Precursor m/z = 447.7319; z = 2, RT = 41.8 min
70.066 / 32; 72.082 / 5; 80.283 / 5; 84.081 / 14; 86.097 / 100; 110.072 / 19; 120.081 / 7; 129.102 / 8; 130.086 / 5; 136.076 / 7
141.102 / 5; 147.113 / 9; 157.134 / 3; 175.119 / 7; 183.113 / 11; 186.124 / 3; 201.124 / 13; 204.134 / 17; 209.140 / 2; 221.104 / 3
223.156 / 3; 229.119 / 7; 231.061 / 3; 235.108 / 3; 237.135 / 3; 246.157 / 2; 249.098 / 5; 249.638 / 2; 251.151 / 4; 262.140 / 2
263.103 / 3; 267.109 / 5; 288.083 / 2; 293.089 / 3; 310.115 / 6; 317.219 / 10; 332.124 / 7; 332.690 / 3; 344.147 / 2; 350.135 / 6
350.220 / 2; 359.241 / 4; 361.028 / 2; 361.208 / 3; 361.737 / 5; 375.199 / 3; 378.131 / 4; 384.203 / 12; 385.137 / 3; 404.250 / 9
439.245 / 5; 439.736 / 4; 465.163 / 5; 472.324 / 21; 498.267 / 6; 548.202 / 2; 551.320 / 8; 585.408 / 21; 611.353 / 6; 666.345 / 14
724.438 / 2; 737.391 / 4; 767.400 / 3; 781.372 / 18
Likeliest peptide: LDDFSIGK
Certainty: firm, 99%
Monoisotopic mass: 893.4494 Da; Error: -0.2 ppm; Share of listed intensity explained: 53%; Bonds covered: 7 of 7; Neutral mass: 893.449 Da; Order not fixed by the main ion series: none
Assigned peaks:
immonium K-NH3	84.08
immonium L/I	86.10
immonium F	120.08
y1-H2O	129.10
y1-NH3	130.09
y1	147.11
y2-H2O	186.12
a2	201.12
y2	204.13
b2	229.12
internal DD	231.06
internal FS	235.11
internal DF	263.10
y3	317.22
internal DFS-H2O	332.12
b3	344.15
internal DFS	350.14
internal DDF	378.13
y4	404.25
internal DDFS	465.16
y5	551.32
y6	666.35
y7	781.37

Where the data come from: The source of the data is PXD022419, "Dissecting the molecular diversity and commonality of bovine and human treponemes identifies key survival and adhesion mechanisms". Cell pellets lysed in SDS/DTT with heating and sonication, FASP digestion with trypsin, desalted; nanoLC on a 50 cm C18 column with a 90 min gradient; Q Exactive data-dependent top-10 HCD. Conditions of this sample: organism: Treponema phagedenis; material: cell pellet. Protein cleavage by trypsin. Spectra from Q Exactive.